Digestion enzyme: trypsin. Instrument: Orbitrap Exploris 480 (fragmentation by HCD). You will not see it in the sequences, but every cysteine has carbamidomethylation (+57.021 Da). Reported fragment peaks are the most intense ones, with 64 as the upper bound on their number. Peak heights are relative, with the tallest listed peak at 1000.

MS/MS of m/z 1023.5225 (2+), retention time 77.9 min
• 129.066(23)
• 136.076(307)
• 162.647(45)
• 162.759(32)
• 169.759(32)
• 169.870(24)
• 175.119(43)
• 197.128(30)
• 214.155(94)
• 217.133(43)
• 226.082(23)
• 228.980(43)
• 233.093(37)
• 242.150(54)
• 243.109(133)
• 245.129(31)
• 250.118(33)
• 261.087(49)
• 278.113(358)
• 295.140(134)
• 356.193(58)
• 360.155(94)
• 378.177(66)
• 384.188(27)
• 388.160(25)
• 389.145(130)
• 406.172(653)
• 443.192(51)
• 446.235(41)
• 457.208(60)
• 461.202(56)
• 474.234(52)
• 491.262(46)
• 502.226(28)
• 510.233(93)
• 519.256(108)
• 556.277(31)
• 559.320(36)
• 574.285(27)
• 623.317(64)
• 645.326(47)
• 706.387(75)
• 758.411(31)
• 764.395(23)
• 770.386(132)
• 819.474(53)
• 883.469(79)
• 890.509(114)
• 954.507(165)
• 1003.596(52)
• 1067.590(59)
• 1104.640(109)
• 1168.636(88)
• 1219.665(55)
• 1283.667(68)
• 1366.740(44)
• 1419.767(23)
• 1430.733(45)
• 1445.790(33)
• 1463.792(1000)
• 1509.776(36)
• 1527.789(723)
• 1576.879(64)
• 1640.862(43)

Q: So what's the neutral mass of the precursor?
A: Neutral mass = 2 × (m/z − 1.00728) = 2045.030 Da.

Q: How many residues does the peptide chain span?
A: Residue count: 17.

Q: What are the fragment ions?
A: 1463.792 y13-CH4SO; 1527.789 y13; 406.172 b3; 278.113 b2; 136.076 immonium Y; 954.507 y8; 243.109 int NQ; 770.386 y6; 389.145 b3-NH3; 890.509 y8-CH4SO; 1104.640 y10-CH4SO; 519.256 b4; 360.155 int PFD; 214.155 int QL-CO; 510.233 y4; 1168.636 y10; 883.469 y7; 706.387 y6-CH4SO; 1283.667 y11; 378.177 a3; 623.317 y5; 1576.879 y14-CH4SO; 1067.590 y9; 356.193 int NQL; 461.202 int PFDT; 1219.665 y11-CH4SO; 242.150 int QL; 819.474 y7-CH4SO; 1003.596 y9-CH4SO; 261.087 b2-NH3; 645.326 int PFDTIA; 491.262 a4; 1430.733 y12; 1366.740 y12-CH4SO; 175.119 y1; 1640.862 y14; 217.133 int PF-CO; 446.235 y4-CH4SO; 559.320 y5-CH4SO; 1509.776 y13-H2O; 250.118 a2; 245.129 int PF; 502.226 b4-NH3; 574.285 int PFDTI; 388.160 b3-H2O; 764.395 y13²⁺

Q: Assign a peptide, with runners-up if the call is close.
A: YNQLPFDTIALFISM[Oxidation]TR - 99%

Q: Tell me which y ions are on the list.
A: y1, y4, y5, y6, y7, y8, y9, y10, y11, y12, y13 and y14.